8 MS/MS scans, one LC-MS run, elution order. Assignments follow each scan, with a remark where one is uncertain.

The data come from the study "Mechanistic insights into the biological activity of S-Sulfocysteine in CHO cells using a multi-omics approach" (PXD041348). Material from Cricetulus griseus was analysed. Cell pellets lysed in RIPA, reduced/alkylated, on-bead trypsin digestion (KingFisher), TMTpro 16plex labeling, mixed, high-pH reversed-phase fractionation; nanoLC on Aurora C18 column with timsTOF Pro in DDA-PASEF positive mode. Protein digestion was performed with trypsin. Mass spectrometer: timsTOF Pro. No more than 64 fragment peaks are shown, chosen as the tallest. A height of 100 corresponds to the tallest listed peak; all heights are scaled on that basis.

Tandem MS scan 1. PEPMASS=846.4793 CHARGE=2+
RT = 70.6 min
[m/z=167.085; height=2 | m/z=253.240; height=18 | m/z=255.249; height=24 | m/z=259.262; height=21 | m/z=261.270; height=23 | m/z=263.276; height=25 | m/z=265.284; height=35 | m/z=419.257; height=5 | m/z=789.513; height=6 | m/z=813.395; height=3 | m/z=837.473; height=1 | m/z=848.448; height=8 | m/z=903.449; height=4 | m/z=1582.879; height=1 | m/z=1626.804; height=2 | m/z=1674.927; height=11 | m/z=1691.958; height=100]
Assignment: (+304.21)-NPNGTDPIQK(+304.21) [60%]; or something unlisted [40%]
Observed mass: 1690.944 Da
Identified fragments:
  419.257 b1
  789.513 y4
  837.473 prec-18^2
  903.449 b6
  1691.958 prec

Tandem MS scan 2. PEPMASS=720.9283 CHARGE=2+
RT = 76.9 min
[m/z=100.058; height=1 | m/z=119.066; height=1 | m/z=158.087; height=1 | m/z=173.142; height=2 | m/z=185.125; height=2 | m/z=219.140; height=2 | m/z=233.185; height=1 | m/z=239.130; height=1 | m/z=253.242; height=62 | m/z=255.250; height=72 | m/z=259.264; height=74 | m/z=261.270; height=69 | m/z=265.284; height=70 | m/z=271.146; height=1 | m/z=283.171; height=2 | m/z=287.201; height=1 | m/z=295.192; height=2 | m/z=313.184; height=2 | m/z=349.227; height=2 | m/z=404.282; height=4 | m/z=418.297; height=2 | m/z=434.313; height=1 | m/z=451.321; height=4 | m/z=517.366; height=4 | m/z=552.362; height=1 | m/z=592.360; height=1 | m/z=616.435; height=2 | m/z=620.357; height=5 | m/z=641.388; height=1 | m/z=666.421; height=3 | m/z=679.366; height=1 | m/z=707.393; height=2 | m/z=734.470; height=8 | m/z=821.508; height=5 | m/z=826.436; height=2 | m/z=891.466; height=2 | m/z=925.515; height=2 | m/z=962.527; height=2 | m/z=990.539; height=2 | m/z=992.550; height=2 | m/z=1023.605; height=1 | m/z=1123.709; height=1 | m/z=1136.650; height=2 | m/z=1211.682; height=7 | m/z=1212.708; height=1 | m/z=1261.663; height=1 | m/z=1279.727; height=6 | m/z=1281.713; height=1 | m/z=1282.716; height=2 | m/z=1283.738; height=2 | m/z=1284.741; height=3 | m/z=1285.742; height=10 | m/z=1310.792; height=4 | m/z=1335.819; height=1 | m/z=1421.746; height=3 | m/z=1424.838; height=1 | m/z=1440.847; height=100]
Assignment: (+304.21)-LSDSPSVK(+304.21) [90%]
Mods: a TMTpro tag on the N-terminus and a TMTpro tag on K8
Bonds covered: 5 of 7
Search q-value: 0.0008
Observed mass: 1439.842 Da
Identified fragments:
  418.297 b1
  451.321 y1
  592.360 a3
  620.357 b3
  707.393 b4
  734.470 y4
  821.508 y5
  891.466 b6
  990.539 b7
  1440.847 prec

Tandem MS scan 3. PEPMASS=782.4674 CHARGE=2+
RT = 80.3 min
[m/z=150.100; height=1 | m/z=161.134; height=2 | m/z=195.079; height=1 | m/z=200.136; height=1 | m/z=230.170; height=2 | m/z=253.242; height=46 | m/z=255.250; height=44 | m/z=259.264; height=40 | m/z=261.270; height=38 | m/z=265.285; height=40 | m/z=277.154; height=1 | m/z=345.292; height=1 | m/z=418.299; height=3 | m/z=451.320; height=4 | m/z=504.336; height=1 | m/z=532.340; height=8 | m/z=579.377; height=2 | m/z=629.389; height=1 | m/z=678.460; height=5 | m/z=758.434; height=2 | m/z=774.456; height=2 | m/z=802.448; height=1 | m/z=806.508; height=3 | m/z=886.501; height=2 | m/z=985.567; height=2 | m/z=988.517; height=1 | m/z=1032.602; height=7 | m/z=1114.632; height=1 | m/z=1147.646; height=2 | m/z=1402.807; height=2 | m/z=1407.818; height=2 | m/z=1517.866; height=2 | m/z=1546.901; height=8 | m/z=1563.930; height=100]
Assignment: (+304.21)-LNPEQVQK(+304.21) [90%]
Mods: a TMTpro tag on the N-terminus and a TMTpro tag on K8
Bonds covered: 7 of 7
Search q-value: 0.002
Observed mass: 1562.920 Da
Identified fragments:
  418.299 b1
  451.320 y1
  532.340 b2
  579.377 y2
  629.389 b3
  678.460 y3
  758.434 b4
  806.508 y4
  886.501 b5
  985.567 b6
  1032.602 y6
  1563.930 prec

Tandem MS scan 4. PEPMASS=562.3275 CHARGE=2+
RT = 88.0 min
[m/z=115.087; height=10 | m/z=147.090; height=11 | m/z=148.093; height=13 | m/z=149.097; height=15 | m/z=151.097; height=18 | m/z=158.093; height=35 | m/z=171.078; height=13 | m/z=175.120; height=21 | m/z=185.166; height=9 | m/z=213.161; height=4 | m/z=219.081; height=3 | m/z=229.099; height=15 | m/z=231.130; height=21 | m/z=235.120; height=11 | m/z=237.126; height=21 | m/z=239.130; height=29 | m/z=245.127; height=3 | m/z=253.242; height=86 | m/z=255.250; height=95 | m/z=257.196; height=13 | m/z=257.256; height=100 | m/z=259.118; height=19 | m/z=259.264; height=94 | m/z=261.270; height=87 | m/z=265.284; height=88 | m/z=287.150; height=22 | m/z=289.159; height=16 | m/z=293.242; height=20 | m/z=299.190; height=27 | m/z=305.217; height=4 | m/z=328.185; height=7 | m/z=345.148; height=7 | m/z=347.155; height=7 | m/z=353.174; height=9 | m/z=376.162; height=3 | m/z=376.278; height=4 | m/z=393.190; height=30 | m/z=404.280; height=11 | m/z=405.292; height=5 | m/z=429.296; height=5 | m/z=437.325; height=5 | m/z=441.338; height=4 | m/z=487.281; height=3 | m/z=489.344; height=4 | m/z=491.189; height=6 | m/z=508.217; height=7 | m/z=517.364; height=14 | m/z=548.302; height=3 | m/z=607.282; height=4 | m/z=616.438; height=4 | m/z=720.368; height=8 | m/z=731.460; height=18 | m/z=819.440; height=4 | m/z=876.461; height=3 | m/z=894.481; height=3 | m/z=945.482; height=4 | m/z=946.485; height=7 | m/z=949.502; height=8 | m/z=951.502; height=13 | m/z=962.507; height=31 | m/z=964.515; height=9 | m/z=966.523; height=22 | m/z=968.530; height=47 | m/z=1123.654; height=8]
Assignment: (+304.21)-VLVDMSR [90%]
Mods: a TMTpro tag on the N-terminus
Bonds covered: 5 of 6
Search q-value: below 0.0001
Observed mass: 1122.640 Da
Identified fragments:
  158.093 y1-17
  175.120 y1
  245.127 y2-17
  376.162 y3-17
  393.190 y3
  404.280 b1
  491.189 y4-17
  508.217 y4
  517.364 b2
  607.282 y5
  616.438 b3
  720.368 y6
  731.460 b4

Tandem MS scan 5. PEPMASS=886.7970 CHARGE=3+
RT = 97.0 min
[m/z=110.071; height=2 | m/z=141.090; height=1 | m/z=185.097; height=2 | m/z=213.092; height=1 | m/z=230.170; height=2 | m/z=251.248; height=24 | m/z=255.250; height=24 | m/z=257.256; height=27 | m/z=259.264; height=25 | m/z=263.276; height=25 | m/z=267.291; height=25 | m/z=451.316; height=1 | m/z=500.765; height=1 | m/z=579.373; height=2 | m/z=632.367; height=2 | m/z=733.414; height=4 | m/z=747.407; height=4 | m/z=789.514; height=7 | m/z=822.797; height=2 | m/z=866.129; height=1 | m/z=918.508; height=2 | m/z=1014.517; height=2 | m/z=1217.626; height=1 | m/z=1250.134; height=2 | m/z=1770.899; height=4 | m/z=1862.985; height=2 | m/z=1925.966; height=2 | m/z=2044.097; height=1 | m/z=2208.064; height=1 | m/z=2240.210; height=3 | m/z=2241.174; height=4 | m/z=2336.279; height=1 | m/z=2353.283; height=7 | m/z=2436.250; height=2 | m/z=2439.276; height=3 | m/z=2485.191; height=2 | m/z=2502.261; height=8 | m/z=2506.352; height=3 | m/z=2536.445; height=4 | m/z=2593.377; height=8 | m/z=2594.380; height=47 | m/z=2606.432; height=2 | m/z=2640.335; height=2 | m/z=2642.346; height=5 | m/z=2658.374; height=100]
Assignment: (+304.21)-NNVTPDMMEEM(+15.99)YK(+304.21)K(+304.21) [25%]; or (+304.21)-NNVTPDMM(+15.99)EEMYK(+304.21)K(+304.21) [15%]; or (+304.21)-NNVTPDM(+15.99)MEEMYK(+304.21)K(+304.21) [15%]; or something unlisted [45%]
Observed mass: 2657.369 Da
Identified fragments (best match):
  451.316 y1
  632.367 b3
  733.414 b4
  1925.966 y10
  2208.064 b13
  2658.374 prec

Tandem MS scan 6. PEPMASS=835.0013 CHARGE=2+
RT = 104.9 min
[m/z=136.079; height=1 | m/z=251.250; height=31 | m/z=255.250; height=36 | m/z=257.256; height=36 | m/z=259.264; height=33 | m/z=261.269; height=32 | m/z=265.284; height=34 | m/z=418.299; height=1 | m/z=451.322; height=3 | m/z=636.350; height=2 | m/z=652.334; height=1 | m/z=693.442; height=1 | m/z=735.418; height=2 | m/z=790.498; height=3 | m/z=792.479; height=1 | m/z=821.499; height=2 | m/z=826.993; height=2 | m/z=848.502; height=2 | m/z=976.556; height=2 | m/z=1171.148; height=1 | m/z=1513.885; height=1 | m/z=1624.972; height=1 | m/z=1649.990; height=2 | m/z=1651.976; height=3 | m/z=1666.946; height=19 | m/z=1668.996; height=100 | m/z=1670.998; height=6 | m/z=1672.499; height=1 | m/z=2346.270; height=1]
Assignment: (+304.21)-ETTVLQLEK(+304.21) [90%]
Mods: a TMTpro tag on the N-terminus and a TMTpro tag on K9
Bonds covered: 5 of 8
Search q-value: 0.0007
Observed mass: 1667.988 Da
Identified fragments:
  451.322 y1
  636.350 b3
  693.442 y3
  735.418 b4
  821.499 y4
  848.502 b5
  976.556 b6
  1668.996 prec

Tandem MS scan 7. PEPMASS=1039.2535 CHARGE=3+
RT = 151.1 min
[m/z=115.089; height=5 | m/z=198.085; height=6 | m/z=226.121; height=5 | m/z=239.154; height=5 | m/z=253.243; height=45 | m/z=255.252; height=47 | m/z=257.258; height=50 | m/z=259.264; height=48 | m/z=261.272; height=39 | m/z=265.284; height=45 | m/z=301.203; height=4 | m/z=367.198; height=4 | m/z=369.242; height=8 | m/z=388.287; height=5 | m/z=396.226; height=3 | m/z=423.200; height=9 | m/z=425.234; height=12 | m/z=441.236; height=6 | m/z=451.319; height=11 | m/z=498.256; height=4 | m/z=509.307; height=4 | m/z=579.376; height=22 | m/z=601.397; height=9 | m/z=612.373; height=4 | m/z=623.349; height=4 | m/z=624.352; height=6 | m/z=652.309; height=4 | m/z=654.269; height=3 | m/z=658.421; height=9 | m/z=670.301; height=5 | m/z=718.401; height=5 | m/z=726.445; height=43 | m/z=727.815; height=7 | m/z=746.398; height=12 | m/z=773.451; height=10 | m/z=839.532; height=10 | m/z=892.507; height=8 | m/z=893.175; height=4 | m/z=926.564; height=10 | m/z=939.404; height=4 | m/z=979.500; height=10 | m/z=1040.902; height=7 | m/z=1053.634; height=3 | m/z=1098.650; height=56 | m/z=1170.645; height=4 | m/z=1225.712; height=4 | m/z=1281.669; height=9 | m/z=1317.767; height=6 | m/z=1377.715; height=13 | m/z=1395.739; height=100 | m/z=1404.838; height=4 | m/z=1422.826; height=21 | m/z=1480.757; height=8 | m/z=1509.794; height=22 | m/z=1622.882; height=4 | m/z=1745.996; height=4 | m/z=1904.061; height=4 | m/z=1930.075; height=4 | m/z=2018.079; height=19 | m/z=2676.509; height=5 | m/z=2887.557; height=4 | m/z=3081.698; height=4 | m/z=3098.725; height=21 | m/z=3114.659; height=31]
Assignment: (+42.01)-AVLDGPAK(+304.21)PNLALNPQEDSLFQK(+304.21) [99%]
Mods: acetylation on the N-terminus, a TMTpro tag on K8 and a TMTpro tag on K23
Bonds covered: 14 of 22
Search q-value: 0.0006
Observed mass: 3114.739 Da
Identified fragments:
  226.121 int. PQ
  396.226 int. PNLA
  441.236 b4
  451.319 y1
  498.256 b5
  509.307 int. PNLAL
  579.376 y2
  601.397 int. PAK(+304.21)
  623.349 int. PNLALN
  658.421 int. GPAK(+304.21)
  670.301 int. PQEDSL
  726.445 y3
  746.398 y10-18^2
  839.532 y4
  926.564 y5
  1098.650 b8
  1170.645 y7
  1225.712 y16^2
  1281.669 y8-17
  1377.715 y9-18
  1395.739 y9
  1404.838 b11-18
  1422.826 b11
  1509.794 y10
  1622.882 y11
  2018.079 y15

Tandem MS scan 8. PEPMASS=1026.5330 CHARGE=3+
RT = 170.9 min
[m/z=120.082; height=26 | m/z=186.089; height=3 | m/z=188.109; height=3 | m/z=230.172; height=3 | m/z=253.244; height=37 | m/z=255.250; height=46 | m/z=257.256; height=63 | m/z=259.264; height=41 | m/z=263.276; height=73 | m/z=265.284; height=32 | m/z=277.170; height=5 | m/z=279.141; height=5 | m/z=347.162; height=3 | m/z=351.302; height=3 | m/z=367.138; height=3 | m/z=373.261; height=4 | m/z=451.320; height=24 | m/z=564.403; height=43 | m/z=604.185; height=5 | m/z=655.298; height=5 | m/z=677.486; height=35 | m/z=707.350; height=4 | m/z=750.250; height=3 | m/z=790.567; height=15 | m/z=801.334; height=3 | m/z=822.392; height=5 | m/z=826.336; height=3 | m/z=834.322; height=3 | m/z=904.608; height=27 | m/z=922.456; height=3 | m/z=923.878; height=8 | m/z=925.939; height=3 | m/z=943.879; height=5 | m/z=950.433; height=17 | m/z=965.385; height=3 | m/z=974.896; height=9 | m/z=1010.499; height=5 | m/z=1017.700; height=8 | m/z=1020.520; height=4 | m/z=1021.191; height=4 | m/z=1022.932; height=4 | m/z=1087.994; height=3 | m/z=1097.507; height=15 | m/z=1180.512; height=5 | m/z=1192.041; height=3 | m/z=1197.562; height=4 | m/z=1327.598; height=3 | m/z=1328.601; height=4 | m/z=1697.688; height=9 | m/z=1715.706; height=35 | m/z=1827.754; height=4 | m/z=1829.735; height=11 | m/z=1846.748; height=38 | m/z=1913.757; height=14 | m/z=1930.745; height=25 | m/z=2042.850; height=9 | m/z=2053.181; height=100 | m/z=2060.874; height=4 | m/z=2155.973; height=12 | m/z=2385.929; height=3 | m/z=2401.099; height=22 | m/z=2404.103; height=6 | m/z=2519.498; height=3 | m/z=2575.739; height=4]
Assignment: (+304.21)-GESEDGAFTEC(+57.02)NNMTLINLLLK(+304.21) [99%]
Mods: a TMTpro tag on the N-terminus, carbamidomethylation on C11 and a TMTpro tag on K22
Bonds covered: 13 of 21
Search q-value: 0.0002
Observed mass: 3076.577 Da
Identified fragments:
  120.082 imm. F
  451.320 y1
  564.403 y2
  677.486 y3
  707.350 b4
  790.567 y4
  822.392 b5
  904.608 y5
  950.433 b7
  1017.700 y6
  1020.520 prec-18^3
  1097.507 b8
  1327.598 b10
  1328.601 b10 13C
  1697.688 b13-18
  1715.706 b13
  1829.735 b14-17
  1846.748 b14
  1930.745 b15-17
  2042.850 b16-18
  2060.874 b16
  2155.973 b17-18
  2401.099 b19